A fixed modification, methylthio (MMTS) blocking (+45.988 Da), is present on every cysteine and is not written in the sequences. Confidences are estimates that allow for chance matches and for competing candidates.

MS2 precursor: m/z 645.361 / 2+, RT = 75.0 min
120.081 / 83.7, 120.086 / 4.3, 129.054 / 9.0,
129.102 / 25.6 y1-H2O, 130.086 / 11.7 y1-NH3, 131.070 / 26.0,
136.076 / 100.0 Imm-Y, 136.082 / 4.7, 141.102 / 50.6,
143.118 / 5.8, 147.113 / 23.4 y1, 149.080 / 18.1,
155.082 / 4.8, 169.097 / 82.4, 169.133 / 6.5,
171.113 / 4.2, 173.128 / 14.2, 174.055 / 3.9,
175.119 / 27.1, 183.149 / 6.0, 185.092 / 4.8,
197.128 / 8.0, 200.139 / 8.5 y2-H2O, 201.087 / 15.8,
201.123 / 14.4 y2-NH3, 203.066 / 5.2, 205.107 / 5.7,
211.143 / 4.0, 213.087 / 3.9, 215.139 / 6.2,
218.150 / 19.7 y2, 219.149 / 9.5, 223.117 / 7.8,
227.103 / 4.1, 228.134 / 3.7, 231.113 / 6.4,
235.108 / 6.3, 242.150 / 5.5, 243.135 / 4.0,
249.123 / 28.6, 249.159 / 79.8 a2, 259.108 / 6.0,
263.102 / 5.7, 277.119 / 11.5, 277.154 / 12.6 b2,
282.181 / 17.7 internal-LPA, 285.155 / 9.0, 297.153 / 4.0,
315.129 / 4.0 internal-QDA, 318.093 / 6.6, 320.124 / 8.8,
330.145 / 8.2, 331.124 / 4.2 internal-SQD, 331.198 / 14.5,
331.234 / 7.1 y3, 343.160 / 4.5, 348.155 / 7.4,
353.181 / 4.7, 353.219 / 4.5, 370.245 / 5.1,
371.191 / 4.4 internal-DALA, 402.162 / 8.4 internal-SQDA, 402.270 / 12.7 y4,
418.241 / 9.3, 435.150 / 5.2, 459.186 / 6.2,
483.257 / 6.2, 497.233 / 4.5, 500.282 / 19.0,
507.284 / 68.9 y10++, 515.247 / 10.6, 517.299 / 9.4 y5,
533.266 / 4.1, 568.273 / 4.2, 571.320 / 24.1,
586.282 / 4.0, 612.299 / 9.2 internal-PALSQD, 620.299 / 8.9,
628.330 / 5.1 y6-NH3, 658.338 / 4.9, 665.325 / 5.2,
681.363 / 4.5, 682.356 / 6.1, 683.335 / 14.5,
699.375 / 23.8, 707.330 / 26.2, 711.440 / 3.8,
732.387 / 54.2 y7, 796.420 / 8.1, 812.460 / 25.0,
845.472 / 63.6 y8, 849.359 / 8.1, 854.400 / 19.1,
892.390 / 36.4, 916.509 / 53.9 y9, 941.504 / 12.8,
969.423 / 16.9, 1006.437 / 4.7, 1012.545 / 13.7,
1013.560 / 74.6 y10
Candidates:
  YLPALSQDALAK, highly likely
Mods: none | Calculated monoisotopic mass: 1288.7027 Da | Explained intensity: 43% | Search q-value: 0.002 | Neutral mass: 1288.707 Da | Termini: one end was not made by the enzyme | Order taken from the database: Y1-L2, S6-Q7

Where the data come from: Sample species: Marchantia polymorpha. The protease used was trypsin. Tandem mass spectra were obtained on Orbitrap Exploris 480 by means of HCD fragmentation.